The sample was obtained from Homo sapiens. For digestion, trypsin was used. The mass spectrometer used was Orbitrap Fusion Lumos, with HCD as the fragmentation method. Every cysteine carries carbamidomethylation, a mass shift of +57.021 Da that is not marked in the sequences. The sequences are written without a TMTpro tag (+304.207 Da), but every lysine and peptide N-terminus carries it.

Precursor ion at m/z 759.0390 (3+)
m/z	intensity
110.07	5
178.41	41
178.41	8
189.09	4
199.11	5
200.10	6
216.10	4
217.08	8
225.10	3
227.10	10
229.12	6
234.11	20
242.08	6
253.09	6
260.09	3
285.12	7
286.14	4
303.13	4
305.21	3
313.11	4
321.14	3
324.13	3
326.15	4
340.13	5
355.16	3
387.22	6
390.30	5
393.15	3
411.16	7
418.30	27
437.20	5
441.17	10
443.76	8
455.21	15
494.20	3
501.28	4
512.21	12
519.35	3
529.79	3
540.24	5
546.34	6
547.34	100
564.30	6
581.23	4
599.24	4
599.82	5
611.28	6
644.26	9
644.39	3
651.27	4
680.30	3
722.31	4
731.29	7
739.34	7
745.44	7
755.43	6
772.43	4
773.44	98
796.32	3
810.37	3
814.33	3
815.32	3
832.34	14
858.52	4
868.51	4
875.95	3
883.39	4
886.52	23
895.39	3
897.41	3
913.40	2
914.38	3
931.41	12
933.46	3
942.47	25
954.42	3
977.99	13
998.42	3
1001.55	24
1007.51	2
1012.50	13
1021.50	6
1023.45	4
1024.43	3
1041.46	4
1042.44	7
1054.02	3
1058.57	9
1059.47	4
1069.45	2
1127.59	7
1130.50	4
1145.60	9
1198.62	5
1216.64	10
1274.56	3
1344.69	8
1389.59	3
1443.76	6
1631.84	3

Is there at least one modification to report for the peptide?
No, nothing to report.

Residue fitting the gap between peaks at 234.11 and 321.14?
The difference is 87.03, which corresponds to serine (S), residue mass 87.03.

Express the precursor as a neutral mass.
The neutral mass is 2274.095 Da, from (m/z − 1.00728) × 3.

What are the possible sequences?
IEPELDGSAQVTSHDASTN [0.99]

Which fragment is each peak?
- b(2), 547.34
- b(4), 773.44
- b(1), 418.30
- b(15)²⁺, 942.47
- b(6), 1001.55
- b(5), 886.52
- y(2), 234.11
- PELD internal, 455.21
- y(8), 832.34
- b(17)-H2O²⁺, 1012.50
- b(16)²⁺, 977.99
- y(9), 931.41
- TSHD internal, 441.17
- EP internal, 227.10
- b(9), 1216.64
- b(8), 1145.60
- b(7), 1058.57
- y(6), 644.26
- b(10), 1344.69
- y(2)-NH3, 217.08
- b(8)-H2O, 1127.59
- SHDA internal, 411.16
- y(7), 731.29
- y(10)-NH3, 1042.44
- a(4), 745.44
- DGS-H2O internal, 242.08
- AQ internal, 200.10
- b(17)²⁺, 1021.50
- HD internal, 253.09
- b(11), 1443.76
- LD internal, 229.12
- b(4)-H2O, 755.43
- Imm-H, 110.07
- SHD internal, 340.13
- b(9)-H2O, 1198.62
- EP-CO internal, 199.11
- a(1), 390.30
- TSH internal, 326.15
- LDG internal, 286.14
- y(10)-H2O, 1041.46
- y(11), 1130.50
- y(10), 1059.47
- a(5), 858.52
- TS internal, 189.09
- y(2)-H2O, 216.10
- b(5)-H2O, 868.51
- y(3)-H2O, 303.13
- HDA internal, 324.13
- y(3), 321.14
- b(15)-H2O²⁺, 933.46
- y(8)-NH3, 815.32
- y(9)-NH3, 914.38
- y(8)-H2O, 814.33
- DGS internal, 260.09
- intact tag, 305.21
- SH internal, 225.10
- y(14), 1389.59
- y(13), 1274.56
- a(2), 519.35
- b(3), 644.39
- b(13), 1631.84
- b(14)-H2O²⁺, 875.95
- y(9)-H2O, 913.40

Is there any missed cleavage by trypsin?
The peptide contains none.

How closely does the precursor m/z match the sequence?
The computed m/z is 759.0385; the error is therefore +0.7 ppm.

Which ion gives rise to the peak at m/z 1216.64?
The peak at m/z 1216.64 is b(9): the first 9 residues (IEPELDGSA), charge 1+.

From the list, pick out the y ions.
y2, y3, y6, y7, y8, y9, y10, y11, y13 and y14.